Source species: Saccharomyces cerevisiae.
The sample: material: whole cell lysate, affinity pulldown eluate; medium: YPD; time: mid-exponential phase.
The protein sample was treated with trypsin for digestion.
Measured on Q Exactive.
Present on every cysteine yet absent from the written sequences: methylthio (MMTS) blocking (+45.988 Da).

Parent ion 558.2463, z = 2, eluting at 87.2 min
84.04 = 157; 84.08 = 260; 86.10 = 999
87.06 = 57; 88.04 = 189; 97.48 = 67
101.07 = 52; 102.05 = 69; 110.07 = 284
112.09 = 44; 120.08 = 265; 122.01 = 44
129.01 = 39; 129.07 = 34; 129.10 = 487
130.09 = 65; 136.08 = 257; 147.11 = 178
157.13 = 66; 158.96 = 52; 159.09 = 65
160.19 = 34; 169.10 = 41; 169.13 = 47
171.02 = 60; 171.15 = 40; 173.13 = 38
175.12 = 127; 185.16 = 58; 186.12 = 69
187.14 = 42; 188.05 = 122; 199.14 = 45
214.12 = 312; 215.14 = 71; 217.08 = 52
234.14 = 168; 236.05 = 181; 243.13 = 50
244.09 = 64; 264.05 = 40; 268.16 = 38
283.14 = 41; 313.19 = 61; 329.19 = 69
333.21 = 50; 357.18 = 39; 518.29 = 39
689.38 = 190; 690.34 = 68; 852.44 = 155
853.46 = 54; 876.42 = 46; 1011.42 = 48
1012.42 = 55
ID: NCYNELVSK
Certainty: 99%
Chemical formula: C46H74N12O16S2 | Theoretical neutral mass: 1114.4787 Da | Precursor error: -0.6 ppm | Share of listed intensity explained: 54% | Backbone bonds with an ion: 5 of 8 | Protein match: Sister chromatid cohesion protein PDS5 (PDS5, Q04264) | Taxon: Saccharomyces cerevisiae | Observed mass: 1114.478 Da | Stretches of unproven order: N1-C2, N4-L6
Peaks accounted for: 84.04 is immonium E-H2O, 84.08 is immonium K-NH3, 86.10 is immonium L/I, 87.06 is a1, 102.05 is immonium E, 129.10 is y1-H2O, 130.09 is y1-NH3, 136.08 is immonium Y, 147.11 is y1, 215.14 is y4-NH3^2, 234.14 is y2, 236.05 is a2, 264.05 is b2, 333.21 is y3, 357.18 is int. NEL, 689.38 is y6, 852.44 is y7